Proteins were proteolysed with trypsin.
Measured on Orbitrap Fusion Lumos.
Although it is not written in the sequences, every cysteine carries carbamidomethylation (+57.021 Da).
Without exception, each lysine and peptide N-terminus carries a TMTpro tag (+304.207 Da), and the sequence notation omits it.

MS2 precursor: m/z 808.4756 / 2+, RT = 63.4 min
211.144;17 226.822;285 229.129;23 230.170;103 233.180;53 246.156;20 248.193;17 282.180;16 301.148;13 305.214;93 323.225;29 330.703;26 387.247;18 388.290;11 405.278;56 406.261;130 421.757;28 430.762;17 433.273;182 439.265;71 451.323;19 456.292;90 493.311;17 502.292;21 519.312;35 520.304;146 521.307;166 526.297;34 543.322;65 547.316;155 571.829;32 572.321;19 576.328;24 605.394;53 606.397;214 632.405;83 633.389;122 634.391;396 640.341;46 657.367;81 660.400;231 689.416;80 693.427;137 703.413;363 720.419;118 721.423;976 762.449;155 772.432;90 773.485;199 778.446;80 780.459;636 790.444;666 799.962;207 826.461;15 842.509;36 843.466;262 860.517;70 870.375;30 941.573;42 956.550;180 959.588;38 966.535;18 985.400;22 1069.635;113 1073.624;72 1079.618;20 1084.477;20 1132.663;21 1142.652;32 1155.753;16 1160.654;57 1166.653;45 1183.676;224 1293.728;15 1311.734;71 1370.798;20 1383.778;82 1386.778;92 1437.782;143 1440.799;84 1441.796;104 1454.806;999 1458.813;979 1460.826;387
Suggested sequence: QNLISVNSPIAR
Confidence: high
Monoisotopic mass: 1614.9378 Da | Explained intensity: 26% | Bonds covered: 9 of 11 | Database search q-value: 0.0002 | Order not shown by the fragments: P9-I10, A11-R12
Identified fragments: y2-NH3 229.129; y2 246.156; int(PIA) 282.180; int(SVN) 301.148; tag ion 305.214; a1 405.278; b1 433.273; y4-NH3 439.265; y4 456.292; y5-NH3 526.297; y5 543.322; b2 547.316; a3 632.405; y6-NH3 640.341; y6 657.367; b3 660.400; b4 773.485; p-NH3(2+) 799.962; b5-H2O 842.509; y8 843.466; b5 860.517; b6-H2O 941.573; y9 956.550; b6 959.588; y10 1069.635; b7 1073.624; a8 1132.663; b8-H2O 1142.652; b8 1160.654; y11-NH3 1166.653; y11 1183.676; b10 1370.798